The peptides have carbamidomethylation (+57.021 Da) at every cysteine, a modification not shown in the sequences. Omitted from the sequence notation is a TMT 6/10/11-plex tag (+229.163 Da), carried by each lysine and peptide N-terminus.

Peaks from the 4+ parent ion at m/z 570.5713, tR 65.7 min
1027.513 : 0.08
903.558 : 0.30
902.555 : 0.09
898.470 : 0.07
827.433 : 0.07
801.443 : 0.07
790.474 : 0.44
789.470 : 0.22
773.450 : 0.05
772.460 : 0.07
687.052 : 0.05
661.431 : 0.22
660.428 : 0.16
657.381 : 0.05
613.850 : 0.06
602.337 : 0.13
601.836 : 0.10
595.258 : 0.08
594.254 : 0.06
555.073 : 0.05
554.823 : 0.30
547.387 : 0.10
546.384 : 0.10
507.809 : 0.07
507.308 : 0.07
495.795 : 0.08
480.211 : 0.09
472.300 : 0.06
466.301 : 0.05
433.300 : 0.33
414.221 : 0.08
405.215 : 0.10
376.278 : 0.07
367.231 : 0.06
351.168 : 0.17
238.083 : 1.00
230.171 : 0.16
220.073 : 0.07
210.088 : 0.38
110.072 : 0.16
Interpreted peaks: 230.17 cleaved tag, 495.80 y(6)++, 601.84 y(8)++, 602.34 y(8)++ isotope
Plausible peptides:
  LM[Oxidation]KDDPDLEESKR (possible)
Measured neutral mass: 2278.256 Da

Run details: Species of origin: Desulfitobacterium hafniense DCB-2. Cell pellets sonicated, SDS-solubilised, FASP digestion with Lys-C/trypsin, TMT10plex labelling, pooled, OFF-Gel fractionation into 12 fractions; nano RP C18 LC on Orbitrap Fusion Lumos, top-speed DDA with HCD. Sample conditions: strain: DCB-2; material: cells; extract: OFF-Gel peptide fraction; fraction: 02. The sample was digested using trypsin. Instrument: Orbitrap Fusion Lumos, HCD.